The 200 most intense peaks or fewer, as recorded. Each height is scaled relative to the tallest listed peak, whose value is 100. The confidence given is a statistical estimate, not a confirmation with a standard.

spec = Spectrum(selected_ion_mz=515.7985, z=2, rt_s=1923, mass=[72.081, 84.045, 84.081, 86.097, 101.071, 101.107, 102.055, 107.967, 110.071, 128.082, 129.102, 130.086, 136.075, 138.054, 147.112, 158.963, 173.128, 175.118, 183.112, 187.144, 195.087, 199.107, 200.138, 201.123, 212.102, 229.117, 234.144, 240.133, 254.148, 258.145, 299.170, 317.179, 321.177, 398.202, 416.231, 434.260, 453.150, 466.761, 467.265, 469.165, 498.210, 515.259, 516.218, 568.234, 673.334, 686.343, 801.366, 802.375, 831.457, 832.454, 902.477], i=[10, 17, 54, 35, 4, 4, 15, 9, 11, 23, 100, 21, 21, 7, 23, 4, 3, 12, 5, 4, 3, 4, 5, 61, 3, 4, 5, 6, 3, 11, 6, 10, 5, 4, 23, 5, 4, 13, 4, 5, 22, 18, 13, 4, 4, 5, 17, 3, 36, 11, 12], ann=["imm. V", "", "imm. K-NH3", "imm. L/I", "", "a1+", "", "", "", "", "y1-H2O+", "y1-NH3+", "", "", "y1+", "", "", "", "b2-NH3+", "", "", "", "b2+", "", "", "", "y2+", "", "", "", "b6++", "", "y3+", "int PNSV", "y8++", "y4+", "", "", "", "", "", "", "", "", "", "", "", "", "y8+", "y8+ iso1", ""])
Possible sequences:
1. KAPNSVISSK (near certain)
Modifications: none; Precursor error: +0.6 ppm; Bond coverage: 5 of 9; Measured neutral mass: 1029.582 Da

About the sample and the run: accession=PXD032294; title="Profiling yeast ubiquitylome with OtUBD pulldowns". Biological source: Saccharomyces cerevisiae. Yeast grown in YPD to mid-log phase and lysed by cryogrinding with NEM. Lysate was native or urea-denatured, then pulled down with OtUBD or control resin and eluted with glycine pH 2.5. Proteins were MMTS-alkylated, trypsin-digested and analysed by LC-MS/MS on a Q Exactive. Sample details: material: whole cell lysate, affinity pulldown eluate; medium: YPD; time: mid-exponential phase. Digestion: trypsin. Instrument for these spectra: Q Exactive.